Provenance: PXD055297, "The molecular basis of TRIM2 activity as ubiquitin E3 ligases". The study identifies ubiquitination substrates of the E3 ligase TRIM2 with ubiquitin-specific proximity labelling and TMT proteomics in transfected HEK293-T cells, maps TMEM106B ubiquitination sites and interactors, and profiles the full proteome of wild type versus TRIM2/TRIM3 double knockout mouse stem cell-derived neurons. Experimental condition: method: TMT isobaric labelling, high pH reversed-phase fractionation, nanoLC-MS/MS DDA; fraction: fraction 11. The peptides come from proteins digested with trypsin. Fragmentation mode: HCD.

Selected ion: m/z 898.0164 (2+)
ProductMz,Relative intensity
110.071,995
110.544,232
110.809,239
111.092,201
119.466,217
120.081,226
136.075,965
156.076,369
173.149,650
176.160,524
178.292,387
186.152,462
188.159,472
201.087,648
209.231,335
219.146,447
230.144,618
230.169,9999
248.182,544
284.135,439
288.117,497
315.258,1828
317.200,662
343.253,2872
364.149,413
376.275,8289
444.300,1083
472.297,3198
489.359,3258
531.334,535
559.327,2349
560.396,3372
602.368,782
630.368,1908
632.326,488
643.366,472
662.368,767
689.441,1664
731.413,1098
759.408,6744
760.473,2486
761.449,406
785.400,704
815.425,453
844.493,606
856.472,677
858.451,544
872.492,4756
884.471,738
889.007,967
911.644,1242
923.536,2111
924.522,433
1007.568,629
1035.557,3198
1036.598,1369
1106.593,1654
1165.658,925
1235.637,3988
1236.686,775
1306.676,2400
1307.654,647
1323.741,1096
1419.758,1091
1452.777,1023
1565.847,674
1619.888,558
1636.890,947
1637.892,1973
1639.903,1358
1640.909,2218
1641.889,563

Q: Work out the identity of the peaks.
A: y1 at 376.275; y2 at 489.359; y3 at 560.396; y4 at 689.441; y5 at 760.473; y6 at 923.536; y8 at 1165.658; y9 at 1236.686; y10 at 1323.741; y10++ at 662.368; y11 at 1452.777; b1 at 343.253; b2 at 472.297; b3 at 559.327; b4 at 630.368; b5 at 759.408; b6 at 872.492; b7 at 1035.557; b8 at 1106.593; b9 at 1235.637; b10 at 1306.676; b11 at 1419.758; a1 at 315.258; a2 at 444.300; a3 at 531.334; a4 at 602.368; a5 at 731.413; a6 at 844.493; precursor-H2O++ at 889.007; internal-AE at 201.087; internal-ESA at 288.117; internal-YAE at 364.149; immonium Y at 136.075; cleaved tag at 230.169

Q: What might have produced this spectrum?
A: [TMT6plex]-LESAELYAEAIK[TMT6plex] (prob. 99%)

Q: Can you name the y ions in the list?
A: y1, y2, y3, y4, y5, y6, y8, y9, y10 and y11.